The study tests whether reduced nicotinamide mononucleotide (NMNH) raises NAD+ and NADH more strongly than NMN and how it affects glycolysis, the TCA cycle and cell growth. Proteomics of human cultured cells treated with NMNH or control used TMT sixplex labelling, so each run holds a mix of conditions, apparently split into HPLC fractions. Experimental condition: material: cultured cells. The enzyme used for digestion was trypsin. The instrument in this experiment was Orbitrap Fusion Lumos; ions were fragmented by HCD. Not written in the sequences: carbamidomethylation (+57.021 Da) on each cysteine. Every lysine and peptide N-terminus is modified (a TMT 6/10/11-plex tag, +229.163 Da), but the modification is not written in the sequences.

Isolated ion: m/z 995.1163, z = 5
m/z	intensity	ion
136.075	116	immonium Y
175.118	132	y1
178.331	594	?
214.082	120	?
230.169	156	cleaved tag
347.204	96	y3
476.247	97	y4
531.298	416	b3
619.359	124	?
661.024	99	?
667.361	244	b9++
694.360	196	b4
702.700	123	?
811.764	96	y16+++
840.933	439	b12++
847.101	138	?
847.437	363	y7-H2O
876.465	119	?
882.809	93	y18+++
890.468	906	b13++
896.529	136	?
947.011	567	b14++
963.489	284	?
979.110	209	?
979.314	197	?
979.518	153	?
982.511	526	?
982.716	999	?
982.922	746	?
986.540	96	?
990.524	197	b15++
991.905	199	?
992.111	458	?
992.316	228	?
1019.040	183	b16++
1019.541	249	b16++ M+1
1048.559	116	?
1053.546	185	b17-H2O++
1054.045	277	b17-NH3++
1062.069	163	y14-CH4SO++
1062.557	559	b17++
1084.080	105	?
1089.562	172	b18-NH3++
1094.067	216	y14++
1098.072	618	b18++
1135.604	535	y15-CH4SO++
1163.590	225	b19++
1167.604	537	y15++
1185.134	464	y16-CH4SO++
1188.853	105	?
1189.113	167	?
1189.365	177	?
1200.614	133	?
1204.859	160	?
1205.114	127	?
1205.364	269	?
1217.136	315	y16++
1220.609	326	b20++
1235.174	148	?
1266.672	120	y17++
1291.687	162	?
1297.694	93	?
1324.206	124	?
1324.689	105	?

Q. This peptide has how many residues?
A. Length: 37 residues.

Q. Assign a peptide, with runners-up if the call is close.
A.
1. SVDYPCLLRPSYVLSGSAMNVVFSEDEM[+15.9949]KKFLEEATR (confident)

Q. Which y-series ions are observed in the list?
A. y1, y3, y4, y14, y15, y16, y17 and y18.